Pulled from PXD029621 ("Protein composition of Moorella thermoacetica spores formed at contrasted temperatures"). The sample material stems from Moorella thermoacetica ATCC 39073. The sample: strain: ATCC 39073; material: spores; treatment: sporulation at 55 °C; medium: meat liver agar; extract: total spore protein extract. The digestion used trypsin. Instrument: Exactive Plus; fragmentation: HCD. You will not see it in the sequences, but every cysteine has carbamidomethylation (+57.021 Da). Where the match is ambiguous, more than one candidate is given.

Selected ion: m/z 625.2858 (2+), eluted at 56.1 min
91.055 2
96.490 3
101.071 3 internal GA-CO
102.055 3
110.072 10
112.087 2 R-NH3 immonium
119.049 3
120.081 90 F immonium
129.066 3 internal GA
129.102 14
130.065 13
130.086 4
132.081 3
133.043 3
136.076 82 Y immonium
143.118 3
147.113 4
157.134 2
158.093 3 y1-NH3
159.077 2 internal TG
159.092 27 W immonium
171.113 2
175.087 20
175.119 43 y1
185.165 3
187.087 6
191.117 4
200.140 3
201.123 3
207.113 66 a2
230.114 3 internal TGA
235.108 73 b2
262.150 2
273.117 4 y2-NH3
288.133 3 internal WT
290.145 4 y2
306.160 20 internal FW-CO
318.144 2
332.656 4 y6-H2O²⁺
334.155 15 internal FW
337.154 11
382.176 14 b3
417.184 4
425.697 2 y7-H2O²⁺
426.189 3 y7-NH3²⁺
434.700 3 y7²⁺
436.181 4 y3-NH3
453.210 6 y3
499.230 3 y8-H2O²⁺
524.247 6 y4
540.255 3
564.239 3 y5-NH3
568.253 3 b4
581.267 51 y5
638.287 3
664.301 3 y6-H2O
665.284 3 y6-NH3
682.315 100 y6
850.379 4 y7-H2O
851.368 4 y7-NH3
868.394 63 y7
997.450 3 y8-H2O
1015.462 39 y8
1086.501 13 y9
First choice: YAFWTGAYDR, 99%
Modifications: none; Elemental formula: C60H76N14O16; Calculated monoisotopic mass: 1248.5564 Da; Precursor mass error: +0.5 ppm; Bond coverage: 9 of 9; Protein: 4Fe-4S ferredoxin, iron-sulfur binding protein (Moth_0814, Q2RKA8); Position in protein: 182-191; Residues whose order the peaks leave open: none